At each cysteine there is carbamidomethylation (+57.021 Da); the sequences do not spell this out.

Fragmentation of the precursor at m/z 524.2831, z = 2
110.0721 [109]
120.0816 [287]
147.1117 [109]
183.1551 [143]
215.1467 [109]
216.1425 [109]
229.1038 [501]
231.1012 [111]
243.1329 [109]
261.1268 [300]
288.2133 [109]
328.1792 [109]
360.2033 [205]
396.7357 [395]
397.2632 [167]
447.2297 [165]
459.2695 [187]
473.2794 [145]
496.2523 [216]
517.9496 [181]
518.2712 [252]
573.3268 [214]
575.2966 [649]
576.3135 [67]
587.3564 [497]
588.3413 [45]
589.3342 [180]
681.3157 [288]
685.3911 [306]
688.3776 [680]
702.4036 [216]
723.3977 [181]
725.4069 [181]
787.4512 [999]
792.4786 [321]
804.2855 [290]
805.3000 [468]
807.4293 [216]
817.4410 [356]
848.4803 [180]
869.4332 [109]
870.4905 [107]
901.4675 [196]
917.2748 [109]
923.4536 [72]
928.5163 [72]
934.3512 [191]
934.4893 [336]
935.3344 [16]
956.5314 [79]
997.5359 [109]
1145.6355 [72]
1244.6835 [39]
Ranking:
* IM(ox)VLGANWK (confident, 99%)
Neutral mass: 1046.552 Da
Annotation:
110.0721 [109] <none>
120.0816 [287] <none>
147.1117 [109] <y1>
183.1551 [143] <none>
215.1467 [109] <none>
216.1425 [109] <none>
229.1038 [501] <none>
231.1012 [111] <none>
243.1329 [109] <none>
261.1268 [300] <b2>
288.2133 [109] <none>
328.1792 [109] <none>
360.2033 [205] <b3>
396.7357 [395] <none>
397.2632 [167] <none>
447.2297 [165] <y3>
459.2695 [187] <none>
473.2794 [145] <b4>
496.2523 [216] <none>
517.9496 [181] <none>
518.2712 [252] <y4>
573.3268 [214] <none>
575.2966 [649] <y5>
576.3135 [67] <none>
587.3564 [497] <none>
588.3413 [45] <none>
589.3342 [180] <none>
681.3157 [288] <none>
685.3911 [306] <none>
688.3776 [680] <y6>
702.4036 [216] <none>
723.3977 [181] <none>
725.4069 [181] <none>
787.4512 [999] <y7>
792.4786 [321] <none>
804.2855 [290] <none>
805.3000 [468] <none>
807.4293 [216] <none>
817.4410 [356] <none>
848.4803 [180] <none>
869.4332 [109] <none>
870.4905 [107] <y8-CH4SO>
901.4675 [196] <b8>
917.2748 [109] <none>
923.4536 [72] <none>
928.5163 [72] <none>
934.3512 [191] <none>
934.4893 [336] <y8>
935.3344 [16] <none>
956.5314 [79] <none>
997.5359 [109] <none>
1145.6355 [72] <none>
1244.6835 [39] <none>

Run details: Digest: trypsin.